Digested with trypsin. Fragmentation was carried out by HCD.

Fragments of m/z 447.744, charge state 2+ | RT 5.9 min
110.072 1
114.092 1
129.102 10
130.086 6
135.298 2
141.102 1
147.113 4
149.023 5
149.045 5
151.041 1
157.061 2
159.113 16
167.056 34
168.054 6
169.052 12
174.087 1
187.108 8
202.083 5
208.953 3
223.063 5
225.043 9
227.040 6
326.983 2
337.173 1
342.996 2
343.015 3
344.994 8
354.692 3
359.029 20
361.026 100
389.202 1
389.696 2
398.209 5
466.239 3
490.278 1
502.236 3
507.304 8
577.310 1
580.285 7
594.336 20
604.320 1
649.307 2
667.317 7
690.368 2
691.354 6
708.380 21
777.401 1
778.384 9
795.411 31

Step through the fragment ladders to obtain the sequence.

Precursor at m/z 447.744 and 2+, hence neutral mass 893.473 Da.

In the y series, reading runs from the C-terminus and begins at water plus a proton (19.018):
y1 147.113: +128.095 = K
y? 507.304: +360.191 = a stretch that the mass alone does not identify
y? 594.336: +87.032 = S
y? 708.380: +114.044 = N
y? 795.411: +87.031 = S
From the final y ion to the whole peptide (MH+): 99.07 = V

That gives VSNS[360.191 Da]K; these steps do not settle the rest.

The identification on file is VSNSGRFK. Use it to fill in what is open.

360.191 Da is GRF, whose residues add up to 360.191.
Its calculated mass is 893.472 Da, and the precursor gives 893.473.

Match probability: 99%
What each peak is: 129.102 y1-H2O; 130.086 y1-NH3; 147.113 y1; 159.113 a2; 187.108 b2; 354.692 y6 2+; 389.202 y7-H2O 2+; 389.696 y7-NH3 2+; 398.209 y7 2+; 490.278 y4-NH3; 507.304 y4; 577.310 y5-NH3; 594.336 y5; 690.368 y6-H2O; 691.354 y6-NH3; 708.380 y6; 777.401 y7-H2O; 778.384 y7-NH3; 795.411 y7